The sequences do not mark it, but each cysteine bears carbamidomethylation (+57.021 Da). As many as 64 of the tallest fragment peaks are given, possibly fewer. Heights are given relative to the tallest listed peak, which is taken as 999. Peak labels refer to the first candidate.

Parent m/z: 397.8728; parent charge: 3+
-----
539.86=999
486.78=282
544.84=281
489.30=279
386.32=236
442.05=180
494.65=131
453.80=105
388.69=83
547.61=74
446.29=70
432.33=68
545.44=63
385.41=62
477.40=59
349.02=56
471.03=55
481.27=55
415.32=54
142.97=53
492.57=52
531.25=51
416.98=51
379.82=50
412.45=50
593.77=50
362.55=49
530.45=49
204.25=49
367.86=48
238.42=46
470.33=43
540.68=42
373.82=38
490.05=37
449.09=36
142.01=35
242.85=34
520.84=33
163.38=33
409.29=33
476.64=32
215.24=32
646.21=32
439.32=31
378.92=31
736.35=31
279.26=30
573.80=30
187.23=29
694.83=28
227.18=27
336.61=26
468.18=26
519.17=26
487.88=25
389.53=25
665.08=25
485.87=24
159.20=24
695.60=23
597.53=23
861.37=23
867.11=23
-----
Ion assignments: 204.25 y2 | 446.29 y4 | 489.30 y8^2 | 539.86 y9^2 | 215.24 b2 | 494.65 b8^2
Best match: ITKNCEIEGK
Est. probability: 90%
Alternative assignments: none found
Error: +0.0 ppm
Share of listed intensity explained: 33%
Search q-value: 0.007
Measured neutral mass: 1190.597 Da
Order not fixed by the main ion series: K3-E6, I7-E8, G9-K10

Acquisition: Protease used: trypsin. The measurements used LTQ Orbitrap as the mass spectrometer and CID for fragmentation. Fragment m/z values are accurate only to about 0.5.